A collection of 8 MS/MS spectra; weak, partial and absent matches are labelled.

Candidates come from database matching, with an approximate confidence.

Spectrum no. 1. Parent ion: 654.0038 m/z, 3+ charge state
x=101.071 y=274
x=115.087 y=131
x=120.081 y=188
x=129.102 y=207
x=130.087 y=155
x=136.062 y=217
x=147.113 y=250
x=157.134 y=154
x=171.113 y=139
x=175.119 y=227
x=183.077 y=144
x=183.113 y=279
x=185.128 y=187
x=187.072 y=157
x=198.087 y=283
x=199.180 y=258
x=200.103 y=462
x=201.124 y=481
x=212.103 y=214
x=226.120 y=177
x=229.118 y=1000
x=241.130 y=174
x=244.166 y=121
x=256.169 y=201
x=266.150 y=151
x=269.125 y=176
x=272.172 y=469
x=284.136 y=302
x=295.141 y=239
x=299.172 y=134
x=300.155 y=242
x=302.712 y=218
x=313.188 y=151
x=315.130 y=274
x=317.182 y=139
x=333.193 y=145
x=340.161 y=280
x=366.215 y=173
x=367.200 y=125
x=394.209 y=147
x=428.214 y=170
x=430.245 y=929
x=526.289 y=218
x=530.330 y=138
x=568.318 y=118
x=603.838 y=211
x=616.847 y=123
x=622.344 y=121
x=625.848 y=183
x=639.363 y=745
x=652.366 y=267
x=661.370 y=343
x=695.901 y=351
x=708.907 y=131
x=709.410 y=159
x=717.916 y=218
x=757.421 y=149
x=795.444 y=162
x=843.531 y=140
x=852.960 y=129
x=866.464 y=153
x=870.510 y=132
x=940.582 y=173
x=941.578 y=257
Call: LDAQLAALSLGTS(ph)PNRPR, 0.75; or LDAQLAALS(ph)LGTSPNRPR, 0.10; or LDAQLAALSLGT(ph)SPNRPR, 0.05
Source protein: Uncharacterized protein (NCU03681, Q1K809)
Taxon: Neurospora crassa
Explained peaks (top candidate):
x=101.071 y=274 imm. Q
x=115.087 y=131 unknown
x=120.081 y=188 unknown
x=129.102 y=207 unknown
x=130.087 y=155 unknown
x=136.062 y=217 unknown
x=147.113 y=250 unknown
x=157.134 y=154 unknown
x=171.113 y=139 unknown
x=175.119 y=227 y1
x=183.077 y=144 unknown
x=183.113 y=279 unknown
x=185.128 y=187 unknown
x=187.072 y=157 unknown
x=198.087 y=283 unknown
x=199.180 y=258 unknown
x=200.103 y=462 unknown
x=201.124 y=481 a2
x=212.103 y=214 unknown
x=226.120 y=177 unknown
x=229.118 y=1000 b2
x=241.130 y=174 unknown
x=244.166 y=121 unknown
x=256.169 y=201 unknown
x=266.150 y=151 unknown
x=269.125 y=176 unknown
x=272.172 y=469 y2
x=284.136 y=302 unknown
x=295.141 y=239 unknown
x=299.172 y=134 unknown
x=300.155 y=242 b3
x=302.712 y=218 unknown
x=313.188 y=151 internal AQL
x=315.130 y=274 internal DAQ
x=317.182 y=139 unknown
x=333.193 y=145 unknown
x=340.161 y=280 unknown
x=366.215 y=173 unknown
x=367.200 y=125 unknown
x=394.209 y=147 unknown
x=428.214 y=170 b4
x=430.245 y=929 unknown
x=526.289 y=218 unknown
x=530.330 y=138 unknown
x=568.318 y=118 unknown
x=603.838 y=211 unknown
x=616.847 y=123 unknown
x=622.344 y=121 y5-NH3
x=625.848 y=183 y12-H3PO4²⁺
x=639.363 y=745 y5
x=652.366 y=267 unknown
x=661.370 y=343 y13-H3PO4²⁺
x=695.901 y=351 unknown
x=708.907 y=131 unknown
x=709.410 y=159 unknown
x=717.916 y=218 y14-H3PO4²⁺
x=757.421 y=149 unknown
x=795.444 y=162 unknown
x=843.531 y=140 unknown
x=852.960 y=129 unknown
x=866.464 y=153 unknown
x=870.510 y=132 unknown
x=940.582 y=173 unknown
x=941.578 y=257 unknown

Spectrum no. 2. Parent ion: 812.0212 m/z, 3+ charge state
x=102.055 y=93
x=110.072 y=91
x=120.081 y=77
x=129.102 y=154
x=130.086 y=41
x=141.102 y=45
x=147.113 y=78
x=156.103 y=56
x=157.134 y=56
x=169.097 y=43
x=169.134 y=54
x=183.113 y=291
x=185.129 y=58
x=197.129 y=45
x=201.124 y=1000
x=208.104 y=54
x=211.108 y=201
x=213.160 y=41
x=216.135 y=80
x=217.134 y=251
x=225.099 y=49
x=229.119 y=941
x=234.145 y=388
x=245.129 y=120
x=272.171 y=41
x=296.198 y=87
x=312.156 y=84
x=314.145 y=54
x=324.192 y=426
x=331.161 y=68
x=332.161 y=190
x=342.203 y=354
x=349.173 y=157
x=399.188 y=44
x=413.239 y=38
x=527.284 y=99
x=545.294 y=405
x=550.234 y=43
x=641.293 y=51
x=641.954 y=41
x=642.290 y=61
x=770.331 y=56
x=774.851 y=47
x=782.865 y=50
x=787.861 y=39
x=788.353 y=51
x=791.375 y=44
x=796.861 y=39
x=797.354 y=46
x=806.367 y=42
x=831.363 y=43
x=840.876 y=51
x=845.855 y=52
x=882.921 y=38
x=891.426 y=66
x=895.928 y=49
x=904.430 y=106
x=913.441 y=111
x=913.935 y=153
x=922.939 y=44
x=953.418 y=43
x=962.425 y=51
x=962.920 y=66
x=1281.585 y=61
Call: EVLAPFSMS(ph)HTNGRTT(ph)PVDSK, 0.15; or EVLAPFSMSHT(ph)NGRTT(ph)PVDSK, 0.15; or EVLAPFSMSHTNGRT(ph)T(ph)PVDSK, 0.10; or EVLAPFS(ph)MSHTNGRTT(ph)PVDSK, 0.10
Explained peaks (top candidate):
x=102.055 y=93 a1
x=110.072 y=91 imm. H
x=120.081 y=77 imm. F
x=129.102 y=154 y1-H2O
x=130.086 y=41 y1-NH3
x=141.102 y=45 internal AP-CO
x=147.113 y=78 y1
x=156.103 y=56 unknown
x=157.134 y=56 internal LA-CO
x=169.097 y=43 internal AP
x=169.134 y=54 internal PV-CO
x=183.113 y=291 unknown
x=185.129 y=58 internal LA
x=197.129 y=45 internal PV
x=201.124 y=1000 a2
x=208.104 y=54 unknown
x=211.108 y=201 b2-H2O
x=213.160 y=41 internal VL
x=216.135 y=80 y2-H2O
x=217.134 y=251 internal PF-CO
x=225.099 y=49 unknown
x=229.119 y=941 b2
x=234.145 y=388 y2
x=245.129 y=120 internal PF
x=272.171 y=41 unknown
x=296.198 y=87 unknown
x=312.156 y=84 internal PVD
x=314.145 y=54 unknown
x=324.192 y=426 b3-H2O
x=331.161 y=68 y3-H2O
x=332.161 y=190 internal PFS
x=342.203 y=354 b3
x=349.173 y=157 y3
x=399.188 y=44 internal PVDS
x=413.239 y=38 b4
x=527.284 y=99 y5-H2O
x=545.294 y=405 y5
x=550.234 y=43 unknown
x=641.293 y=51 unknown
x=641.954 y=41 unknown
x=642.290 y=61 unknown
x=770.331 y=56 unknown
x=774.851 y=47 unknown
x=782.865 y=50 unknown
x=787.861 y=39 unknown
x=788.353 y=51 unknown
x=791.375 y=44 unknown
x=796.861 y=39 unknown
x=797.354 y=46 unknown
x=806.367 y=42 unknown
x=831.363 y=43 unknown
x=840.876 y=51 unknown
x=845.855 y=52 unknown
x=882.921 y=38 unknown
x=891.426 y=66 unknown
x=895.928 y=49 unknown
x=904.430 y=106 unknown
x=913.441 y=111 unknown
x=913.935 y=153 unknown
x=922.939 y=44 unknown
x=953.418 y=43 unknown
x=962.425 y=51 y17-H3PO4²⁺
x=962.920 y=66 y17-H3PO4²⁺ iso1
x=1281.585 y=61 unknown

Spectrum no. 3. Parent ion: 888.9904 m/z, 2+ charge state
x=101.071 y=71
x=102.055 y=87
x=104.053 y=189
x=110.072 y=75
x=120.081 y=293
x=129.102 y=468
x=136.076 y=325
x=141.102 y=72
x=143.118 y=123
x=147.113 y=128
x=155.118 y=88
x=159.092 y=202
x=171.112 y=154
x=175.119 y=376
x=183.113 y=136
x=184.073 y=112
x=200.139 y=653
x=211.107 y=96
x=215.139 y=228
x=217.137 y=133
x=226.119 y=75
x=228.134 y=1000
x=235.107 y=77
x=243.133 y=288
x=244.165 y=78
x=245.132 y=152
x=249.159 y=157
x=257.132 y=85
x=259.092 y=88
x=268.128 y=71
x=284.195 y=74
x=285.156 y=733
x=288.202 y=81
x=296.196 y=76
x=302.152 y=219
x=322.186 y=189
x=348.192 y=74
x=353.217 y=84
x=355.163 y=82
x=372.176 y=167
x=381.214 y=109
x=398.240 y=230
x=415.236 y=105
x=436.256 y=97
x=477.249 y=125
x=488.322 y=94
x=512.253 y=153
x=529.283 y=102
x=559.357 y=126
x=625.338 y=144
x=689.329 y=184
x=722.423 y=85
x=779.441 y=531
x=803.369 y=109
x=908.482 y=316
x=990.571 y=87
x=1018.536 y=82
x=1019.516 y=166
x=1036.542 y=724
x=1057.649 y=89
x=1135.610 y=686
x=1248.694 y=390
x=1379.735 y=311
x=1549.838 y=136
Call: NIGLMLVQEGYATVIR, 0.99
Modifications: none
Bond coverage: 13 of 15
Source protein: Probable endonuclease LCL3 (NCU02134, Q7SE42)
Taxon: Neurospora crassa
Explained peaks:
x=101.071 y=71 imm. Q
x=102.055 y=87 imm. E
x=104.053 y=189 imm. M
x=110.072 y=75 unknown
x=120.081 y=293 unknown
x=129.102 y=468 unknown
x=136.076 y=325 imm. Y
x=141.102 y=72 unknown
x=143.118 y=123 internal IG-CO
x=147.113 y=128 unknown
x=155.118 y=88 unknown
x=159.092 y=202 unknown
x=171.112 y=154 internal IG
x=175.119 y=376 y1
x=183.113 y=136 unknown
x=184.073 y=112 unknown
x=200.139 y=653 a2
x=211.107 y=96 b2-NH3
x=215.139 y=228 unknown
x=217.137 y=133 internal LM-CO
x=226.119 y=75 unknown
x=228.134 y=1000 b2
x=235.107 y=77 internal YA
x=243.133 y=288 unknown
x=244.165 y=78 unknown
x=245.132 y=152 internal LM
x=249.159 y=157 unknown
x=257.132 y=85 unknown
x=259.092 y=88 unknown
x=268.128 y=71 b3-NH3
x=284.195 y=74 internal IGL
x=285.156 y=733 b3
x=288.202 y=81 y2
x=296.196 y=76 unknown
x=302.152 y=219 internal GLM
x=322.186 y=189 unknown
x=348.192 y=74 unknown
x=353.217 y=84 unknown
x=355.163 y=82 unknown
x=372.176 y=167 unknown
x=381.214 y=109 b4-NH3
x=398.240 y=230 b4
x=415.236 y=105 internal IGLM
x=436.256 y=97 unknown
x=477.249 y=125 unknown
x=488.322 y=94 y4
x=512.253 y=153 b5-NH3
x=529.283 y=102 b5
x=559.357 y=126 y5
x=625.338 y=144 b6-NH3
x=689.329 y=184 unknown
x=722.423 y=85 y6
x=779.441 y=531 y7
x=803.369 y=109 unknown
x=908.482 y=316 y8
x=990.571 y=87 unknown
x=1018.536 y=82 y9-H2O
x=1019.516 y=166 y9-NH3
x=1036.542 y=724 y9
x=1057.649 y=89 unknown
x=1135.610 y=686 y10
x=1248.694 y=390 y11
x=1379.735 y=311 y12
x=1549.838 y=136 y14

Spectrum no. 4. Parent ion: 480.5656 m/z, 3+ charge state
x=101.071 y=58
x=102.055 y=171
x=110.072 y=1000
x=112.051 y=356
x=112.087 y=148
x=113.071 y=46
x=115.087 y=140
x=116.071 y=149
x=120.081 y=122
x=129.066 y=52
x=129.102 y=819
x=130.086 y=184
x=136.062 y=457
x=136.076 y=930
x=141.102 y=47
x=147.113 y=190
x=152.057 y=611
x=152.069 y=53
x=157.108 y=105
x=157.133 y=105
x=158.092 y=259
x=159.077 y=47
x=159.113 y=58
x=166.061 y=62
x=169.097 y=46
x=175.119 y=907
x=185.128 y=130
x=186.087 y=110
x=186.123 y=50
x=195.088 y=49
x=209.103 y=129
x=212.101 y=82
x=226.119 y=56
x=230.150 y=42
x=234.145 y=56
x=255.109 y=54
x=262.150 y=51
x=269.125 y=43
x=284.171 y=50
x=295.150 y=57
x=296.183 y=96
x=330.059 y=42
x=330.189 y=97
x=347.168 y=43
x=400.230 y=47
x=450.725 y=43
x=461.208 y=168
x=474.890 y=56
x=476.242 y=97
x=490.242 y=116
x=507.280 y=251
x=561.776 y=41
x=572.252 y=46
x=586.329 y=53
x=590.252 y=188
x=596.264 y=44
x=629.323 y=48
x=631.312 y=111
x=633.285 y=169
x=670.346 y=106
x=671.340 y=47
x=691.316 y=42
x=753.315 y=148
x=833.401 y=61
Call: RRPNYYENGDR, 0.99
Modifications: none
Bond coverage: 6 of 10
Source protein: Chromodomain helicase (crf6-1, V5IRK0)
Taxon: Neurospora crassa
Explained peaks:
x=101.071 y=58 unknown
x=102.055 y=171 imm. E
x=110.072 y=1000 unknown
x=112.051 y=356 unknown
x=112.087 y=148 imm. R-NH3
x=113.071 y=46 unknown
x=115.087 y=140 unknown
x=116.071 y=149 unknown
x=120.081 y=122 unknown
x=129.066 y=52 unknown
x=129.102 y=819 unknown
x=130.086 y=184 unknown
x=136.062 y=457 unknown
x=136.076 y=930 imm. Y
x=141.102 y=47 unknown
x=147.113 y=190 unknown
x=152.057 y=611 unknown
x=152.069 y=53 unknown
x=157.108 y=105 b2²⁺
x=157.133 y=105 unknown
x=158.092 y=259 y1-NH3
x=159.077 y=47 unknown
x=159.113 y=58 unknown
x=166.061 y=62 unknown
x=169.097 y=46 unknown
x=175.119 y=907 y1
x=185.128 y=130 unknown
x=186.087 y=110 unknown
x=186.123 y=50 unknown
x=195.088 y=49 unknown
x=209.103 y=129 unknown
x=212.101 y=82 unknown
x=226.119 y=56 unknown
x=230.150 y=42 unknown
x=234.145 y=56 unknown
x=255.109 y=54 unknown
x=262.150 y=51 unknown
x=269.125 y=43 unknown
x=284.171 y=50 unknown
x=295.150 y=57 unknown
x=296.183 y=96 b2-NH3
x=330.059 y=42 unknown
x=330.189 y=97 unknown
x=347.168 y=43 y3
x=400.230 y=47 unknown
x=450.725 y=43 unknown
x=461.208 y=168 y4
x=474.890 y=56 p-NH3³⁺
x=476.242 y=97 unknown
x=490.242 y=116 b7²⁺
x=507.280 y=251 b4-NH3
x=561.776 y=41 unknown
x=572.252 y=46 unknown
x=586.329 y=53 unknown
x=590.252 y=188 y5
x=596.264 y=44 unknown
x=629.323 y=48 unknown
x=631.312 y=111 unknown
x=633.285 y=169 b10²⁺
x=670.346 y=106 b5-NH3
x=671.340 y=47 unknown
x=691.316 y=42 unknown
x=753.315 y=148 y6
x=833.401 y=61 b6-NH3

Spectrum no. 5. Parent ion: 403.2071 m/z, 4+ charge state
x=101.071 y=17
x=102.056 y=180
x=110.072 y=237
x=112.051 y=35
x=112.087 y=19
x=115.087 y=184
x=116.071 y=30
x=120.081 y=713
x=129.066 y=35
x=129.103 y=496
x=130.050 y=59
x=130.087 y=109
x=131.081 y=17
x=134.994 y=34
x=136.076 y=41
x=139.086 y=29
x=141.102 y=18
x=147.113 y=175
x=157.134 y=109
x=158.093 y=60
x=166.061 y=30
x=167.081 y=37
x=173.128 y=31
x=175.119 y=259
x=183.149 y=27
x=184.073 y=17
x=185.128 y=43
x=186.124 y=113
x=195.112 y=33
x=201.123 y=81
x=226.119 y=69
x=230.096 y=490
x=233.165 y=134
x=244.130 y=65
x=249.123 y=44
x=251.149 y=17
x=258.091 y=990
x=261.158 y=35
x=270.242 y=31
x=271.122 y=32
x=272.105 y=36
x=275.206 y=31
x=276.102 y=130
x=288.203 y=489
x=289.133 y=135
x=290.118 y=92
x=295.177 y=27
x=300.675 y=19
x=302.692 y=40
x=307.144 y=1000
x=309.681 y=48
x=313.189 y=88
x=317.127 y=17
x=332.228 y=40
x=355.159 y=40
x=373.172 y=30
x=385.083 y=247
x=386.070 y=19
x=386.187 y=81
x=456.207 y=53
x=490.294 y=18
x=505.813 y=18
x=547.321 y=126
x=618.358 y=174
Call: KDETEEFIAGSAGKK, 0.99
Modifications: none
Bond coverage: 8 of 14
Source protein: Hyaluronan/mRNA-binding protein domain-containing protein (NCU00225, Q7RZY6)
Taxon: Neurospora crassa
Explained peaks:
x=101.071 y=17 unknown
x=102.056 y=180 imm. E
x=110.072 y=237 unknown
x=112.051 y=35 unknown
x=112.087 y=19 unknown
x=115.087 y=184 unknown
x=116.071 y=30 unknown
x=120.081 y=713 imm. F
x=129.066 y=35 unknown
x=129.103 y=496 y1-H2O
x=130.050 y=59 unknown
x=130.087 y=109 y1-NH3
x=131.081 y=17 unknown
x=134.994 y=34 unknown
x=136.076 y=41 unknown
x=139.086 y=29 unknown
x=141.102 y=18 unknown
x=147.113 y=175 y1
x=157.134 y=109 unknown
x=158.093 y=60 unknown
x=166.061 y=30 unknown
x=167.081 y=37 unknown
x=173.128 y=31 unknown
x=175.119 y=259 unknown
x=183.149 y=27 unknown
x=184.073 y=17 unknown
x=185.128 y=43 unknown
x=186.124 y=113 unknown
x=195.112 y=33 unknown
x=201.123 y=81 unknown
x=226.119 y=69 b2-H2O
x=230.096 y=490 unknown
x=233.165 y=134 unknown
x=244.130 y=65 b2
x=249.123 y=44 unknown
x=251.149 y=17 unknown
x=258.091 y=990 unknown
x=261.158 y=35 unknown
x=270.242 y=31 unknown
x=271.122 y=32 unknown
x=272.105 y=36 unknown
x=275.206 y=31 y2
x=276.102 y=130 unknown
x=288.203 y=489 unknown
x=289.133 y=135 unknown
x=290.118 y=92 unknown
x=295.177 y=27 unknown
x=300.675 y=19 y7-H2O²⁺
x=302.692 y=40 unknown
x=307.144 y=1000 unknown
x=309.681 y=48 y7²⁺
x=313.189 y=88 unknown
x=317.127 y=17 unknown
x=332.228 y=40 y3
x=355.159 y=40 b3-H2O
x=373.172 y=30 b3
x=385.083 y=247 unknown
x=386.070 y=19 unknown
x=386.187 y=81 unknown
x=456.207 y=53 b4-H2O
x=490.294 y=18 y5
x=505.813 y=18 unknown
x=547.321 y=126 y6
x=618.358 y=174 y7

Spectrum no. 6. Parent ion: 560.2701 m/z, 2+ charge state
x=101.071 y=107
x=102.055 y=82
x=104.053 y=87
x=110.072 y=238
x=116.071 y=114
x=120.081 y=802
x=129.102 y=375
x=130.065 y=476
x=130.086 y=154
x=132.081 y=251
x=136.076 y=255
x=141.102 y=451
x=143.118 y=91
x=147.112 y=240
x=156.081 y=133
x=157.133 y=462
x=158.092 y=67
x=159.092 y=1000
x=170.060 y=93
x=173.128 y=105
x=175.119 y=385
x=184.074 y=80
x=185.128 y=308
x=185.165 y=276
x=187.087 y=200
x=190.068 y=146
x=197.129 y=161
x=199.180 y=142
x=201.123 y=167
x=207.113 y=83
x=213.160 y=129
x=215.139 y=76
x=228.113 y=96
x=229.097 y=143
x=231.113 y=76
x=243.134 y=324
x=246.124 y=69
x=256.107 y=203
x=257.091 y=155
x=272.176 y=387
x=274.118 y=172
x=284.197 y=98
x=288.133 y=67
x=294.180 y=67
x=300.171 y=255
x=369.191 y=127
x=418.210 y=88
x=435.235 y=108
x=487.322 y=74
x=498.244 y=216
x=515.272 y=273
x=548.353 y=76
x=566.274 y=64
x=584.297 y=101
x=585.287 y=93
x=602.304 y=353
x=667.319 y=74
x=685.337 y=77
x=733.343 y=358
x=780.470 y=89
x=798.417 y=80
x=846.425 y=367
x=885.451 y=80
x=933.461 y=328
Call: WSLMSPGWR, 0.90
Modifications: none
Bond coverage: 6 of 8
Source protein: Glycylpeptide N-tetradecanoyltransferase (gtt-1, Q7S3C8)
Taxon: Neurospora crassa
Explained peaks:
x=101.071 y=107 unknown
x=102.055 y=82 unknown
x=104.053 y=87 imm. M
x=110.072 y=238 unknown
x=116.071 y=114 unknown
x=120.081 y=802 unknown
x=129.102 y=375 unknown
x=130.065 y=476 unknown
x=130.086 y=154 unknown
x=132.081 y=251 unknown
x=136.076 y=255 unknown
x=141.102 y=451 unknown
x=143.118 y=91 unknown
x=147.112 y=240 unknown
x=156.081 y=133 unknown
x=157.133 y=462 unknown
x=158.092 y=67 y1-NH3
x=159.092 y=1000 imm. W
x=170.060 y=93 unknown
x=173.128 y=105 unknown
x=175.119 y=385 y1
x=184.074 y=80 unknown
x=185.128 y=308 unknown
x=185.165 y=276 unknown
x=187.087 y=200 unknown
x=190.068 y=146 unknown
x=197.129 y=161 unknown
x=199.180 y=142 unknown
x=201.123 y=167 unknown
x=207.113 y=83 unknown
x=213.160 y=129 unknown
x=215.139 y=76 unknown
x=228.113 y=96 unknown
x=229.097 y=143 unknown
x=231.113 y=76 unknown
x=243.134 y=324 unknown
x=246.124 y=69 a2
x=256.107 y=203 b2-H2O
x=257.091 y=155 unknown
x=272.176 y=387 unknown
x=274.118 y=172 b2
x=284.197 y=98 unknown
x=288.133 y=67 unknown
x=294.180 y=67 unknown
x=300.171 y=255 unknown
x=369.191 y=127 b3-H2O
x=418.210 y=88 unknown
x=435.235 y=108 unknown
x=487.322 y=74 unknown
x=498.244 y=216 y4-NH3
x=515.272 y=273 y4
x=548.353 y=76 unknown
x=566.274 y=64 unknown
x=584.297 y=101 y5-H2O
x=585.287 y=93 unknown
x=602.304 y=353 y5
x=667.319 y=74 unknown
x=685.337 y=77 unknown
x=733.343 y=358 y6
x=780.470 y=89 unknown
x=798.417 y=80 unknown
x=846.425 y=367 y7
x=885.451 y=80 unknown
x=933.461 y=328 y8

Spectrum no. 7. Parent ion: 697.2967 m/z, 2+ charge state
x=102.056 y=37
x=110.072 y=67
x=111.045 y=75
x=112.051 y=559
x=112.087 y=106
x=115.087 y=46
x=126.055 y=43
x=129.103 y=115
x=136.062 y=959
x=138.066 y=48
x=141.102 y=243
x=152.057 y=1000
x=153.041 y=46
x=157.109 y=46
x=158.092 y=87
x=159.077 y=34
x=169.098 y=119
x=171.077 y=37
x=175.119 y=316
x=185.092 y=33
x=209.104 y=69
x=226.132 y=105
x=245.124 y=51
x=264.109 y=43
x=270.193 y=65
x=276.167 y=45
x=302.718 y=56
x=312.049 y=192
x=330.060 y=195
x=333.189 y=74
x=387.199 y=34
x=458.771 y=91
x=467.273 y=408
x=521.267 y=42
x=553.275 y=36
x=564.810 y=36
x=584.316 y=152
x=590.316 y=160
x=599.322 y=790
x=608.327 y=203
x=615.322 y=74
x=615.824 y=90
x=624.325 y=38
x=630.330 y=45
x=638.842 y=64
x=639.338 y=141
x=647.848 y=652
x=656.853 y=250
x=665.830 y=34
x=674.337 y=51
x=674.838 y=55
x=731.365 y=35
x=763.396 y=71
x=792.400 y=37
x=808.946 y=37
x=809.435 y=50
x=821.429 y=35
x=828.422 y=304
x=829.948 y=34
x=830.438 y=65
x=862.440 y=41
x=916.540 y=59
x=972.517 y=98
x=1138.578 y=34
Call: S(ph)RPSS(ph)VVSTASR, 0.55; or S(ph)RPS(ph)SVVSTASR, 0.30
Source protein: Uncharacterized protein (NCU06050, Q7S500)
Taxon: Neurospora crassa
Explained peaks (top candidate):
x=102.056 y=37 unknown
x=110.072 y=67 unknown
x=111.045 y=75 unknown
x=112.051 y=559 unknown
x=112.087 y=106 imm. R-NH3
x=115.087 y=46 unknown
x=126.055 y=43 unknown
x=129.103 y=115 unknown
x=136.062 y=959 unknown
x=138.066 y=48 unknown
x=141.102 y=243 unknown
x=152.057 y=1000 unknown
x=153.041 y=46 unknown
x=157.109 y=46 y1-H2O
x=158.092 y=87 y1-NH3
x=159.077 y=34 unknown
x=169.098 y=119 unknown
x=171.077 y=37 unknown
x=175.119 y=316 y1
x=185.092 y=33 unknown
x=209.104 y=69 unknown
x=226.132 y=105 b2-H3PO4
x=245.124 y=51 y2-NH3
x=264.109 y=43 unknown
x=270.193 y=65 unknown
x=276.167 y=45 unknown
x=302.718 y=56 unknown
x=312.049 y=192 unknown
x=330.060 y=195 unknown
x=333.189 y=74 y3
x=387.199 y=34 unknown
x=458.771 y=91 unknown
x=467.273 y=408 unknown
x=521.267 y=42 y5
x=553.275 y=36 unknown
x=564.810 y=36 y11-H3PO4²⁺
x=584.316 y=152 unknown
x=590.316 y=160 unknown
x=599.322 y=790 unknown
x=608.327 y=203 unknown
x=615.322 y=74 unknown
x=615.824 y=90 unknown
x=624.325 y=38 unknown
x=630.330 y=45 unknown
x=638.842 y=64 unknown
x=639.338 y=141 unknown
x=647.848 y=652 unknown
x=656.853 y=250 unknown
x=665.830 y=34 unknown
x=674.337 y=51 unknown
x=674.838 y=55 unknown
x=731.365 y=35 unknown
x=763.396 y=71 unknown
x=792.400 y=37 unknown
x=808.946 y=37 unknown
x=809.435 y=50 unknown
x=821.429 y=35 unknown
x=828.422 y=304 unknown
x=829.948 y=34 unknown
x=830.438 y=65 unknown
x=862.440 y=41 unknown
x=916.540 y=59 unknown
x=972.517 y=98 y10-H3PO4
x=1138.578 y=34 unknown

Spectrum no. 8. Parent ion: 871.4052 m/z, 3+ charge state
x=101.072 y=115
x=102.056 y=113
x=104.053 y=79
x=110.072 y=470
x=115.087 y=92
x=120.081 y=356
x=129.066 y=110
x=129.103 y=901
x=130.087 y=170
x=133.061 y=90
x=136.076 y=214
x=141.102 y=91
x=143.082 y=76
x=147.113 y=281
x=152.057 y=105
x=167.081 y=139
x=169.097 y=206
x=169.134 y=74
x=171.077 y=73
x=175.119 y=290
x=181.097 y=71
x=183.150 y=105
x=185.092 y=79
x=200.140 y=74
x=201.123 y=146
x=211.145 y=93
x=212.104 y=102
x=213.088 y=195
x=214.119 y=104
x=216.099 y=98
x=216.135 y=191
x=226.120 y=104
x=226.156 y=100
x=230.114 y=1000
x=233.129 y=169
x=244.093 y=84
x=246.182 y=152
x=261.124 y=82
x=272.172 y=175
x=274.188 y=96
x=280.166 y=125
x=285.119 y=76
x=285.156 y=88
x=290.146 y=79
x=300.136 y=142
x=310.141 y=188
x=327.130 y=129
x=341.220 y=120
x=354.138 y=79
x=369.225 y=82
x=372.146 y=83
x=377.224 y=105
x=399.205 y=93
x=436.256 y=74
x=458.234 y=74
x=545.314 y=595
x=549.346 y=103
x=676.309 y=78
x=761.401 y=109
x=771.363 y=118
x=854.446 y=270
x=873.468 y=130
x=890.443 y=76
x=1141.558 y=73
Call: GASSSKPSS(ph)PPVTHAGTEPPDPAMVK, 0.30; or GASSSKPSSPPVT(ph)HAGTEPPDPAMVK, 0.15; or GASS(ph)SKPSSPPVTHAGTEPPDPAMVK, 0.10; or GASSSKPS(ph)SPPVTHAGTEPPDPAMVK, 0.10
Explained peaks (top candidate):
x=101.072 y=115 a2
x=102.056 y=113 imm. E
x=104.053 y=79 imm. M
x=110.072 y=470 imm. H
x=115.087 y=92 unknown
x=120.081 y=356 unknown
x=129.066 y=110 b2
x=129.103 y=901 y1-H2O
x=130.087 y=170 y1-NH3
x=133.061 y=90 unknown
x=136.076 y=214 unknown
x=141.102 y=91 unknown
x=143.082 y=76 unknown
x=147.113 y=281 y1
x=152.057 y=105 unknown
x=167.081 y=139 unknown
x=169.097 y=206 unknown
x=169.134 y=74 unknown
x=171.077 y=73 unknown
x=175.119 y=290 unknown
x=181.097 y=71 unknown
x=183.150 y=105 unknown
x=185.092 y=79 unknown
x=200.140 y=74 unknown
x=201.123 y=146 unknown
x=211.145 y=93 unknown
x=212.104 y=102 internal AGT-H2O
x=213.088 y=195 unknown
x=214.119 y=104 unknown
x=216.099 y=98 b3
x=216.135 y=191 unknown
x=226.120 y=104 unknown
x=226.156 y=100 unknown
x=230.114 y=1000 internal AGT
x=233.129 y=169 unknown
x=244.093 y=84 unknown
x=246.182 y=152 y2
x=261.124 y=82 unknown
x=272.172 y=175 unknown
x=274.188 y=96 unknown
x=280.166 y=125 unknown
x=285.119 y=76 b4-H2O
x=285.156 y=88 unknown
x=290.146 y=79 unknown
x=300.136 y=142 internal PAM
x=310.141 y=188 internal PPD
x=327.130 y=129 unknown
x=341.220 y=120 unknown
x=354.138 y=79 unknown
x=369.225 y=82 unknown
x=372.146 y=83 unknown
x=377.224 y=105 y3
x=399.205 y=93 internal PAMV
x=436.256 y=74 unknown
x=458.234 y=74 unknown
x=545.314 y=595 y5
x=549.346 y=103 unknown
x=676.309 y=78 unknown
x=761.401 y=109 unknown
x=771.363 y=118 b9-H3PO4
x=854.446 y=270 y8
x=873.468 y=130 unknown
x=890.443 y=76 unknown
x=1141.558 y=73 y11

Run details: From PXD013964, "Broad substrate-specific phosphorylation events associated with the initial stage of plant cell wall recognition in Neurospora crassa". Sample origin: Neurospora crassa. The digestion used trypsin. Which instrument? Q Exactive.